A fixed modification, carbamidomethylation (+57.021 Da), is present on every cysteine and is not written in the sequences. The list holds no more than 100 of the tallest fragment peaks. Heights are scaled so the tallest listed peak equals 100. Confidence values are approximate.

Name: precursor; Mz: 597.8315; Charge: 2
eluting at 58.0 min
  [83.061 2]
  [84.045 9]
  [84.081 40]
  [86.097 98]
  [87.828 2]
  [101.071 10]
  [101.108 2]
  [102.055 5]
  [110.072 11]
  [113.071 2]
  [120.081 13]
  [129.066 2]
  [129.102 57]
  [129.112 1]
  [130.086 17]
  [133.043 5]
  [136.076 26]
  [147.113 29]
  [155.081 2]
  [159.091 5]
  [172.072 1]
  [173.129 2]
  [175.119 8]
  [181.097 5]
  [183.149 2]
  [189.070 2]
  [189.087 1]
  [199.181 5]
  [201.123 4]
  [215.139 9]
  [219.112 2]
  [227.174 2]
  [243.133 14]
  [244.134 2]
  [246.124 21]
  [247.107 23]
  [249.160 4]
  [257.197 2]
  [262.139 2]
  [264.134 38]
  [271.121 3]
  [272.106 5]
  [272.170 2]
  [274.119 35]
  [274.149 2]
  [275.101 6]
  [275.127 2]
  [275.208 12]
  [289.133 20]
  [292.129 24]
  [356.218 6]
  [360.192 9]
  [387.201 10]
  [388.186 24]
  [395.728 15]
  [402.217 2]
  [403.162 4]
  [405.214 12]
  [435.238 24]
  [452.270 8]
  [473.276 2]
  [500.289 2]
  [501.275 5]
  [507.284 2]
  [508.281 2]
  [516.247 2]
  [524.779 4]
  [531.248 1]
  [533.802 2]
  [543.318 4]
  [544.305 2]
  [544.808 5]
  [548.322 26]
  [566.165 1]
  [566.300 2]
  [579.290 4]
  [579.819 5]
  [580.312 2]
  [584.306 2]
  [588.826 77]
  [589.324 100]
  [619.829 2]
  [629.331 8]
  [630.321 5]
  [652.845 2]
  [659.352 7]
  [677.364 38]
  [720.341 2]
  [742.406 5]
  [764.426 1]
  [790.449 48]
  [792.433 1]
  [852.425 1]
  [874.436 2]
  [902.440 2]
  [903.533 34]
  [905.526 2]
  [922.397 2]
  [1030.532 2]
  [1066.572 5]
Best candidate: QYILEICKK
Estimated confidence: 99%
Alternative assignments: none close
Mods: only the fixed ones
Chemical formula: C54H91N13O15S
Precursor mass error: +0.5 ppm
Matched intensity: 82%
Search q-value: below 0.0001
Source protein: T-complex protein 1 subunit delta (NEMVEDRAFT_v1g176357, A7T288)
Residues: 229-237
Neutral mass: 1193.648 Da
Order not shown by the fragments: none
Marked peaks:
- 84.05: immonium E-H2O
- 84.08: immonium K-NH3
- 86.10: immonium L/I
- 101.07: a1
- 101.11: immonium K
- 102.06: immonium E
- 129.10: y1-H2O
- 130.09: y1-NH3
- 133.04: immonium C(cam)
- 136.08: immonium Y
- 147.11: y1
- 199.18: IL-CO internal
- 215.14: LE-CO internal
- 227.17: IL internal
- 243.13: LE internal
- 257.20: y2-H2O
- 264.13: a2
- 274.12: b2-H2O
- 275.10: b2-NH3
- 275.21: y2
- 289.13: CK internal
- 292.13: b2
- 356.22: ILE internal
- 387.20: b3-H2O
- 388.19: b3-NH3
- 395.73: y6++
- 402.22: ICK internal
- 403.16: EIC internal
- 405.21: b3
- 435.24: y3
- 452.27: y7++
- 500.29: b4-H2O
- 501.28: b4-NH3
- 516.25: LEIC internal
- 524.78: b8++
- 533.80: y8++
- 548.32: y4
- 588.83: precursor-H2O++
- 589.32: precursor-NH3++
- 629.33: b5-H2O
- 659.35: y5-H2O
- 677.36: y5
- 790.45: y6
- 902.44: b7-H2O
- 903.53: y7
- 1030.53: b8-H2O

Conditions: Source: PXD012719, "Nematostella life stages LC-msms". The biological material was derived from Nematostella vectensis. Proteins were digested with trypsin. Peptides were fragmented with HCD and the spectra were recorded on Q Exactive.